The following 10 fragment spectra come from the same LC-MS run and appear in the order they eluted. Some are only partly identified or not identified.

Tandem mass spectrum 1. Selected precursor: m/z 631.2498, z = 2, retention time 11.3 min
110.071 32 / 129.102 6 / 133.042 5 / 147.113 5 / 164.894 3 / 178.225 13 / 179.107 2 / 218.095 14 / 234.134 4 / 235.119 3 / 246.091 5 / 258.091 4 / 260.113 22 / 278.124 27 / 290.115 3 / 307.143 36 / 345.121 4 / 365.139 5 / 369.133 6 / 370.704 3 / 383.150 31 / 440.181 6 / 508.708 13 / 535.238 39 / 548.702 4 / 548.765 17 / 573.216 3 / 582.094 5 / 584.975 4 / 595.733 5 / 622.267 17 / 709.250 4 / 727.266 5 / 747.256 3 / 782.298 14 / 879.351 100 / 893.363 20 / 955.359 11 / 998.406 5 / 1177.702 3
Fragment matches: 110.071 [immonium H] | 129.102 [y1-H2O] | 133.042 [immonium C(cam)] | 147.113 [y1] | 218.095 [a2] | 235.119 [int. HP] | 246.091 [b2] | 258.091 [int. PC[Carbamidomethyl]] | 290.115 [y2-NH3] | 307.143 [y2] | 345.121 [int. PC[Carbamidomethyl]S] | 365.139 [b3-H2O] | 383.150 [b3] | 440.181 [y7^2] | 508.708 [y8^2] | 535.238 [y4] | 573.216 [int. PC[Carbamidomethyl]SPM] | 595.733 [y9^2] | 622.267 [y5] | 709.250 [b6-H2O] | 727.266 [b6] | 782.298 [y6] | 879.351 [y7] | 955.359 [b8] | 998.406 [y8-H2O]
First choice: AC[Propionamide]HPC[Carbamidomethyl]SPMC[Carbamidomethyl]K - good
Formula: C49H80N16O15S4
Monoisotopic mass: 1260.4872 Da
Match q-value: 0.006
Protein match: Receptor tyrosine-protein kinase erbB-2 (ERBB2, P04626)
Organism: Homo sapiens
Observed mass: 1260.485 Da

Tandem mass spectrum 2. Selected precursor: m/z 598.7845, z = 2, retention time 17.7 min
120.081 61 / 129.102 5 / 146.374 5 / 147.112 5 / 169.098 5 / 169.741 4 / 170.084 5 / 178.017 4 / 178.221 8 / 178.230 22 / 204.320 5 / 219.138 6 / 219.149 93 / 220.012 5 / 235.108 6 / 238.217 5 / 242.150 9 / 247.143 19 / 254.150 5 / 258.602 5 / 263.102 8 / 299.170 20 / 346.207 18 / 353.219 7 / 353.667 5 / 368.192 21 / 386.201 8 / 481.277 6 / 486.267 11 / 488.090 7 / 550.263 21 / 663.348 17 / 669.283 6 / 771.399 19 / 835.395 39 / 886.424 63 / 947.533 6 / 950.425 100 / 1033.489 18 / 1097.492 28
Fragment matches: 120.081 [immonium F] | 129.102 [y1-H2O] | 147.112 [y1] | 219.149 [a2] | 235.108 [int. FD-CO] | 247.143 [b2] | 263.102 [int. FD] | 346.207 [y4] | 486.267 [y6-CH4SO] | 550.263 [y6] | 663.348 [y7] | 771.399 [y9-CH4SO] | 835.395 [y9] | 886.424 [y10-CH4SO] | 950.425 [y10] | 1033.489 [y11-CH4SO] | 1097.492 [y11]
First choice: VFDGDLGM[Oxidation]GAAK - firm
Formula: C51H81N13O18S
Monoisotopic mass: 1195.5543 Da
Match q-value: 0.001
Protein match: Receptor tyrosine-protein kinase erbB-2 (ERBB2, P04626)
Organism: Homo sapiens
Observed mass: 1195.554 Da

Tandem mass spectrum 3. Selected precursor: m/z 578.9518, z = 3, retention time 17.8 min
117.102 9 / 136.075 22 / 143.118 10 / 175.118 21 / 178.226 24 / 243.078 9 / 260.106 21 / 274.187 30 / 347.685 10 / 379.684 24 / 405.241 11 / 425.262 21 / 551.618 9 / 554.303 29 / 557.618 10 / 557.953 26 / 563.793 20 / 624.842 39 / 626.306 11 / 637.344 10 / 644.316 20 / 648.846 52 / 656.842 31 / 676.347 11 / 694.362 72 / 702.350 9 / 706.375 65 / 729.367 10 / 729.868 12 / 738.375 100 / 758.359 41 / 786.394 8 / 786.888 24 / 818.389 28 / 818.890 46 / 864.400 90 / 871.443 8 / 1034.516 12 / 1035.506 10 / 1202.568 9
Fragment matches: none
First choice: unidentified
Observed mass: 1733.834 Da

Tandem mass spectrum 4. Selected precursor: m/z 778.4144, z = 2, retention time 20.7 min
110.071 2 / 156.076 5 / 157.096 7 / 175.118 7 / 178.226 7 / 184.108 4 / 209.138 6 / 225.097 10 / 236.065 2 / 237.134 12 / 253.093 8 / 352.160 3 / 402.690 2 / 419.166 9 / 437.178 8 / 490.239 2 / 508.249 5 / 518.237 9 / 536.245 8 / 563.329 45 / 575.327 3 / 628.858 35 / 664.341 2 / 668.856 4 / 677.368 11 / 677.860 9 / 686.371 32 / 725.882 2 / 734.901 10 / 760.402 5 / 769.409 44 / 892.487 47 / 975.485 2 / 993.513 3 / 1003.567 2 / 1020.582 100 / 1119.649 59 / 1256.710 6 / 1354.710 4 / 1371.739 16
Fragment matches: 110.071 [immonium H] | 157.096 [a2] | 175.118 [y1] | 209.138 [int. HV-CO] | 225.097 [int. N[Deamidated]H-CO] | 237.134 [int. HV] | 253.093 [int. N[Deamidated]H] | 352.160 [int. N[Deamidated]HV] | 419.166 [b4-H2O] | 437.178 [b4] | 508.249 [a5] | 518.237 [b5-H2O] | 536.245 [b5] | 563.329 [y5] | 628.858 [y11^2] | 664.341 [b6] | 677.368 [y12-H2O^2] | 677.860 [y12-NH3^2] | 686.371 [y12^2] | 734.901 [y13^2] | 760.402 [b7-NH3] | 769.409 [p-H2O^2] | 892.487 [y8] | 975.485 [b9-H2O] | 1020.582 [y9] | 1119.649 [y10] | 1256.710 [y11] | 1354.710 [y12-NH3] | 1371.739 [y12]
First choice: SPN[Deamidated]HVKITDFGLAR - firm
Formula: C69H110N20O21
Monoisotopic mass: 1554.8154 Da
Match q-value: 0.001
Observed mass: 1554.814 Da

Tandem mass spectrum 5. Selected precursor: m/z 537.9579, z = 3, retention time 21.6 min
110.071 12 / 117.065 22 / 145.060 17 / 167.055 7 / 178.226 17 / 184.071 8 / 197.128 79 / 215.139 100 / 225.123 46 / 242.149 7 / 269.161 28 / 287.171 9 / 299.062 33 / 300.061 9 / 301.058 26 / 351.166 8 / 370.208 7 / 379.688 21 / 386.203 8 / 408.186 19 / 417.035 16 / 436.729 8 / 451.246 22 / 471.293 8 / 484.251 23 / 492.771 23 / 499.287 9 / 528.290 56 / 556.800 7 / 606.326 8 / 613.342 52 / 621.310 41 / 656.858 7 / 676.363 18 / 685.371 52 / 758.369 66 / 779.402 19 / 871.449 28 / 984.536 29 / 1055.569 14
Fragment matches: 110.071 [immonium H] | 117.065 [int. GS-CO] | 145.060 [int. GS] | 215.139 [a2] | 225.123 [b2-H2O] | 242.149 [int. GLA] | 269.161 [y2] | 370.208 [y3] | 379.688 [y6^2] | 484.251 [y4] | 492.771 [y8^2] | 528.290 [y9^2] | 613.342 [y11^2] | 621.310 [y5] | 656.858 [y12^2] | 676.363 [y13-H2O^2] | 685.371 [y13^2] | 758.369 [y6] | 871.449 [y7] | 984.536 [y8] | 1055.569 [y9]
First choice: ELGSGLALIHHNTHL - firm
Formula: C71H114N22O21
Monoisotopic mass: 1610.8529 Da
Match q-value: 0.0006
Protein match: Receptor tyrosine-protein kinase erbB-2 (ERBB2, P04626)
Organism: Homo sapiens
Observed mass: 1610.852 Da

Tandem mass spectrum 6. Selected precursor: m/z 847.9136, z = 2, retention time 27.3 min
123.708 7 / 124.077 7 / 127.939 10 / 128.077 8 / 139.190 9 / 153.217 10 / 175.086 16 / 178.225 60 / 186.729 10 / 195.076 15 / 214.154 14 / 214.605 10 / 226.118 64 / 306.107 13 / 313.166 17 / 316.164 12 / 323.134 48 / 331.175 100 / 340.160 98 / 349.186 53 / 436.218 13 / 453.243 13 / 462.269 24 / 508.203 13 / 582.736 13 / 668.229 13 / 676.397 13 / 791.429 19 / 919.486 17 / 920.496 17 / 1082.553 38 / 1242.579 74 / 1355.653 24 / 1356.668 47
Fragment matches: 195.076 [b2-NH3] | 226.118 [int. PQ] | 316.164 [int. LW[Oxidation]] | 323.134 [b3-NH3] | 331.175 [y2-H2O] | 340.160 [b3] | 349.186 [y2] | 436.218 [b4-NH3] | 453.243 [b4] | 462.269 [y3] | 508.203 [int. YQDT] | 676.397 [y5] | 791.429 [y6] | 919.486 [y7] | 920.496 [y7 iso1] | 1082.553 [y8] | 1242.579 [y9] | 1355.653 [y10]
First choice: NPQLC[Carbamidomethyl]YQDTILW[Oxidation]K - fair
Observed mass: 1693.813 Da

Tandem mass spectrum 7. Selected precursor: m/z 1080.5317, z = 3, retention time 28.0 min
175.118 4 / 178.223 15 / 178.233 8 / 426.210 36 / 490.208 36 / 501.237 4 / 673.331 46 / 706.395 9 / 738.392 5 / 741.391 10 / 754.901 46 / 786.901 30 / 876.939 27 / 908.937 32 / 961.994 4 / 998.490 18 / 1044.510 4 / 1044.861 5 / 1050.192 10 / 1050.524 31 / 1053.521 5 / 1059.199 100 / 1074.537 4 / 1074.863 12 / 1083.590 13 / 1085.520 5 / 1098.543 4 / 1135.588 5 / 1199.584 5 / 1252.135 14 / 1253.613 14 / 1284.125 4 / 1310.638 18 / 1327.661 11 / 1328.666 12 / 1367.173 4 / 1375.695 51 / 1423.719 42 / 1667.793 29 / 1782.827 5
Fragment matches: 175.118 [y1] | 426.210 [b4-CH4SO] | 490.208 [b4] | 501.237 [b8-NH3^2] | 673.331 [y5] | 786.901 [b13^2] | 908.937 [b15^2] | 998.490 [y8] | 1059.199 [p-CH4SO^3] | 1074.537 [p-H2O^3] | 1074.863 [p-NH3^3] | 1085.520 [y9] | 1199.584 [b10-NH3] | 1253.613 [y11] | 1284.125 [b23^2] | 1310.638 [y12] | 1327.661 [b24^2] | 1367.173 [y24-NH3^2] | 1375.695 [y24^2] | 1423.719 [y13] | 1667.793 [y15] | 1782.827 [y16]
First choice: M[Oxidation]ARDPQRFVVIQN[Deamidated]EDLGPASPLDSTFYR - good
Formula: C142H219N39O46S
Monoisotopic mass: 3238.5717 Da
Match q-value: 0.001
Protein match: Receptor tyrosine-protein kinase erbB-2 (ERBB2, P04626)
Organism: Homo sapiens
Observed mass: 3238.573 Da

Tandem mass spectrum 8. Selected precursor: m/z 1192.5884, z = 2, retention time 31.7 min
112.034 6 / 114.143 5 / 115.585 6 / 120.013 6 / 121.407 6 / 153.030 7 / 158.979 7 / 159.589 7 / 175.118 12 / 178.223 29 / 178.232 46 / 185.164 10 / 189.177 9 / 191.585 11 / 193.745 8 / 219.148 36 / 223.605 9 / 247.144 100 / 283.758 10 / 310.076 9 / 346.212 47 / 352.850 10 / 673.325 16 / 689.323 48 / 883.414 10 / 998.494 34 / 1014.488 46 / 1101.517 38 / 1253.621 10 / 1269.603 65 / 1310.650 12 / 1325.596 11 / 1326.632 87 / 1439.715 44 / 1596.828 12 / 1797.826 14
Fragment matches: 175.118 [y1] | 219.148 [a2] | 247.144 [b2] | 346.212 [b3] | 673.325 [y5] | 1014.488 [y8] | 1101.517 [y9] | 1269.603 [y11] | 1326.632 [y12] | 1439.715 [y13] | 1596.828 [b15] | 1797.826 [y16]
First choice: FVVIQNEDLGPASP[Oxidation]LDSTFYR - tentative
Observed mass: 2383.162 Da

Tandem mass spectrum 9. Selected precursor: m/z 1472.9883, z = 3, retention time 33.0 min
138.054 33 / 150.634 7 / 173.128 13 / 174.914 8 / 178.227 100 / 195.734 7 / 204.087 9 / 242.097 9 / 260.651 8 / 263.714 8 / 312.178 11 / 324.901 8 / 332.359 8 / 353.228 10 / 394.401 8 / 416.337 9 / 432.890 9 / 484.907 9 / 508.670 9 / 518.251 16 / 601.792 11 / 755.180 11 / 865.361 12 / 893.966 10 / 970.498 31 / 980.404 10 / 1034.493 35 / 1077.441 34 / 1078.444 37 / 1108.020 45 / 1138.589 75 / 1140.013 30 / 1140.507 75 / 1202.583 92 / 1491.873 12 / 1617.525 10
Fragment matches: 173.128 [a2] | 312.178 [y2] | 601.792 [y12^2] | 970.498 [y10-CH4SO] | 1034.493 [y10] | 1108.020 [y21-CH4SO^2] | 1138.589 [y12-CH4SO] | 1140.013 [y21^2] | 1140.507 [y21^2 iso1] | 1202.583 [y12]
First choice: SLLEDDDM[Oxidation]GDLVDAEEYLVPQQGFFC[Carbamidomethyl]PDPAPGAGGM[Oxidation]VHHR - speculative / SLLEDDDM[Oxidation]GDLVDAEEYLVPQQGFFC[Carbamidomethyl]PDPAP[Oxidation]GAGGMVHHR - speculative
Observed mass: 4415.943 Da

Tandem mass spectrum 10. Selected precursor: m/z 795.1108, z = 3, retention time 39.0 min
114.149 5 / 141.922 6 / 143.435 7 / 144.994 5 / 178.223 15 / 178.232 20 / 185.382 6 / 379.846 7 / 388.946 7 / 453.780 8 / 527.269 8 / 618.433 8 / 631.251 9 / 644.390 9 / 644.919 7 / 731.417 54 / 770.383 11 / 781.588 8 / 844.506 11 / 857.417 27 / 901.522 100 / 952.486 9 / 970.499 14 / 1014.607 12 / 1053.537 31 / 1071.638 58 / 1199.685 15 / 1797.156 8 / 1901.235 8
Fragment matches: 527.269 [b10-H2O^2] | 644.390 [y5] | 731.417 [y6] | 770.383 [b7] | 844.506 [y7] | 857.417 [b8] | 901.522 [y8] | 952.486 [b9-H2O] | 970.499 [b9] | 1014.607 [y9] | 1053.537 [b10-H2O] | 1071.638 [y10] | 1199.685 [y11]
First choice: ILHN[Deamidated]GAYSLTLQGLGISWLGLR - fair
Observed mass: 2382.311 Da

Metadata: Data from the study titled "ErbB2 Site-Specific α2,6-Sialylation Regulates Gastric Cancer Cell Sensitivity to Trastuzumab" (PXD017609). The sample material stems from Homo sapiens. Experimental condition: material: ErbB2 immunoprecipitate, gel band. Digestion enzyme: trypsin. Tandem mass spectra were obtained on Orbitrap Fusion by means of HCD fragmentation.